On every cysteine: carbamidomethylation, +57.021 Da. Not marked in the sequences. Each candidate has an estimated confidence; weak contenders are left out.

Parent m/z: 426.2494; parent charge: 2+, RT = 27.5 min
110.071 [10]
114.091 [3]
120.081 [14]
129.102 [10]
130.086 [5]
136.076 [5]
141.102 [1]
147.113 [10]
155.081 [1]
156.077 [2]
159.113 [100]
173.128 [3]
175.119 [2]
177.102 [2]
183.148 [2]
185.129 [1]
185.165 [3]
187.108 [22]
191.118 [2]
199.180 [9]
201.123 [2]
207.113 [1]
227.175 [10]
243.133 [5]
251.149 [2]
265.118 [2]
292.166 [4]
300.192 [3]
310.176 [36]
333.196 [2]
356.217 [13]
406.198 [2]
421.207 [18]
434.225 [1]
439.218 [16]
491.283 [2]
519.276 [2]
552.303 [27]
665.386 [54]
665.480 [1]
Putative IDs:
  SVIIEYK [0.99]
Mods: none
Calculated mass: 850.4800 Da
Precursor error: +5.0 ppm
Bond coverage: 5 of 6
Measured neutral mass: 850.484 Da
Termini: one end was not made by the enzyme
Order not fixed by the main ion series: S1-V2
Fragment assignments: 147.113 [y1], 310.176 [y2], 439.218 [y3], 552.303 [y4], 665.386 [y5], 333.196 [y5(2+)], 187.108 [b2], 300.192 [b3], 129.102 [y1-H2O], 130.086 [y1-NH3], 292.166 [y2-H2O], 421.207 [y3-H2O], 159.113 [a2], 199.180 [int II-CO], 227.175 [int II], 243.133 [int IE], 356.217 [int IIE], 406.198 [int IEY], 519.276 [int IIEY], 136.076 [Imm-Y]

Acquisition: Sample details: run type: standard; material: synthetic tryptic peptide pool. Mass spectrometer Orbitrap Fusion ETD, fragmentation HCD. No biological sample was used; the peptides were synthesised.